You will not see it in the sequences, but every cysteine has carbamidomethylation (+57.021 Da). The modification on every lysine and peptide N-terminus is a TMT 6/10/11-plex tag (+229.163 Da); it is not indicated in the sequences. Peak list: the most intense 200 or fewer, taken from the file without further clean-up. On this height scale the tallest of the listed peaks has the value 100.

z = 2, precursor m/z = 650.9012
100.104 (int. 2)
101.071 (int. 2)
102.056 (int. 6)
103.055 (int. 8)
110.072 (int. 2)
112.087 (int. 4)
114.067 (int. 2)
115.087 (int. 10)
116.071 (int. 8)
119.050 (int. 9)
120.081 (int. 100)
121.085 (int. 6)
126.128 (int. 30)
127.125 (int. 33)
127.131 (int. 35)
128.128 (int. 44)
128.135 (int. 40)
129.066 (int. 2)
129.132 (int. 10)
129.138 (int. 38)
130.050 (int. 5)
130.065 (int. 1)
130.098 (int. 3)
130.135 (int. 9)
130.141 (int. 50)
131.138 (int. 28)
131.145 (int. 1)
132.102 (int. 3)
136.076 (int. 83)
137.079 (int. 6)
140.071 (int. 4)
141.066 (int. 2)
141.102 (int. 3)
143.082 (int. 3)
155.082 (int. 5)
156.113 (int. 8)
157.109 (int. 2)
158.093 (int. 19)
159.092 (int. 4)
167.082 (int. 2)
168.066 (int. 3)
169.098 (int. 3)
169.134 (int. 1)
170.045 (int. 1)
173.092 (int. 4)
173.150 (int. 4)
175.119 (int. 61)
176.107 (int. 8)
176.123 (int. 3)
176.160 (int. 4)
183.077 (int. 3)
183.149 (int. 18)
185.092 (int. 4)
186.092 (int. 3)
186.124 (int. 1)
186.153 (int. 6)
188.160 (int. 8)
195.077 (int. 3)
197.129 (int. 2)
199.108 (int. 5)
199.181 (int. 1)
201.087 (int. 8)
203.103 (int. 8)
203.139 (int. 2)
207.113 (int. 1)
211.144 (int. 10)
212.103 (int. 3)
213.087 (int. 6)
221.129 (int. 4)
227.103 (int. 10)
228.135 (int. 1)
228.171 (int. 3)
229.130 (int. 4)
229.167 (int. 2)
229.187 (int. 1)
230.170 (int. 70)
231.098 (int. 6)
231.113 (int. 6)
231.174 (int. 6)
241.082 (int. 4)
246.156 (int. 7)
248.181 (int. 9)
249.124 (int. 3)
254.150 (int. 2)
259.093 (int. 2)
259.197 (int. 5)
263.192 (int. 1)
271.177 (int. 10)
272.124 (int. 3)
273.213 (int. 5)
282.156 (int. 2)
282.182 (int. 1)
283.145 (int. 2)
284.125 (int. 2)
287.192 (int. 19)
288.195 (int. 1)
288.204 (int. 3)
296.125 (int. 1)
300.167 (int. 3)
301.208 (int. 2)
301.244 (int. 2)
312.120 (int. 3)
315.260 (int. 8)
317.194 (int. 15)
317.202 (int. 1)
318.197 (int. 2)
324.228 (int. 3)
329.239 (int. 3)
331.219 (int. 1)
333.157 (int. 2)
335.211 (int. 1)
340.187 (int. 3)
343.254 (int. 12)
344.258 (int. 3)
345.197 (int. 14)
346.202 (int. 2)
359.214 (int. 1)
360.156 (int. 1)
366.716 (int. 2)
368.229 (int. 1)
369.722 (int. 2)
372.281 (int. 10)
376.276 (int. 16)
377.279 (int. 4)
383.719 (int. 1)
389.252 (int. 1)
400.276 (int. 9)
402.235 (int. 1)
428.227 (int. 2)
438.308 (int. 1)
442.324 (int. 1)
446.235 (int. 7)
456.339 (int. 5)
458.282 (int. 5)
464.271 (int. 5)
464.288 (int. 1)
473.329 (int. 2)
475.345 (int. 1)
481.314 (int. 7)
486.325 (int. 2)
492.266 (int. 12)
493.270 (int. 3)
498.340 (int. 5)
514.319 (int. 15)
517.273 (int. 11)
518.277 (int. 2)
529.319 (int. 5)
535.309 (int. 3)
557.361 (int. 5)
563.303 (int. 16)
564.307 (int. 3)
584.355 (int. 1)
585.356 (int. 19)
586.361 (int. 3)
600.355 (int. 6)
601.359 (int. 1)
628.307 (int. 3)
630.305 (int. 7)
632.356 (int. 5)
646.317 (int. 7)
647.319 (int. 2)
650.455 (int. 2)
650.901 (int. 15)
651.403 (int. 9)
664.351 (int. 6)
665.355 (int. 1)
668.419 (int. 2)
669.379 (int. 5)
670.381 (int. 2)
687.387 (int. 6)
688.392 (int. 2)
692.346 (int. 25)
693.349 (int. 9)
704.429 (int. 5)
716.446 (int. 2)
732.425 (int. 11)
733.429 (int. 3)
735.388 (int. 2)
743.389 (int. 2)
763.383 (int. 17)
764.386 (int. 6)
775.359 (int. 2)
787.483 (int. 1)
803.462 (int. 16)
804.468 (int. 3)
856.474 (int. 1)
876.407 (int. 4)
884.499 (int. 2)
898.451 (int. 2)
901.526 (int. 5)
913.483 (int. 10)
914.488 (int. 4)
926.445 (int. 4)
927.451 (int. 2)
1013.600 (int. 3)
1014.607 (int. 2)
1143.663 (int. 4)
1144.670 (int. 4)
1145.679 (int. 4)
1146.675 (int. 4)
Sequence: GINAFAPILR (99%)
PTMs: only the fixed ones; Elemental formula: C58[13C]4H102N15[15N]O14; Monoisotopic mass: 1299.7866 Da; Precursor mass error: +1.0 ppm; Bonds covered: 8 of 9; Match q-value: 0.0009; Taxon: Emiliania huxleyi; Residues whose order the peaks leave open: P7-I8
Fragment assignments: y1+ +R at 175.119, y2+ +L at 288.204, y4+ +PI at 498.340, y6+ +FA at 716.446, y7+ +A at 787.483, y8+ +N at 901.526, b1+ +G at 287.192, b2+ +I at 400.276, b3+ +N at 514.319, b4+ +A at 585.356, b5+ +F at 732.425, b6+ +A at 803.462, b8+ +PI at 1013.600, y1-H2O+ at 157.109, y1-NH3+ at 158.093, y2-NH3+ at 271.177, y4-NH3+ at 481.314, y8-NH3+ at 884.499, a1+ at 259.197, a2+ at 372.281, a3+ at 486.325, a4+ at 557.361, a5+ at 704.429, prec++ at 650.901, API internal at 282.182, PIL internal at 324.228, NAF internal at 333.157, R-NH3 immonium at 112.087, F immonium at 120.081, tag ion at 230.170, reporter at 126.128, reporter at 127.125, reporter at 127.131, reporter at 128.128, reporter at 128.135, reporter at 129.132, reporter at 129.138, reporter at 130.135, reporter at 130.141, reporter at 131.138, reporter at 131.145, F immonium M+1 at 121.085, y1+ M+1 at 176.123, tag ion M+1 at 231.174, b1+ M+1 at 288.195, b4+ M+1 at 586.361, prec++ M+1 at 651.403, b5+ M+1 at 733.429, b6+ M+1 at 804.468, b8+ M+1 at 1014.607
Probably mixed in: DFAEAYFTEEAEAAR (3+, m/z 650.31): y2+ at 246.156, y3+ at 317.194, y4+ at 446.235, b2+ at 492.266, y5+ at 517.273, b3+ at 563.303, y6+ at 646.317, b4+ at 692.346, b5+ at 763.383, y7+ at 775.359, y8+ at 876.407, b6+ at 926.445

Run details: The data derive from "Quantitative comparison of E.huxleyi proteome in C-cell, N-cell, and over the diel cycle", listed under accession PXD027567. The sample is from Emiliania huxleyi. Proteolysis: trypsin. Setup: Q Exactive HF, HCD.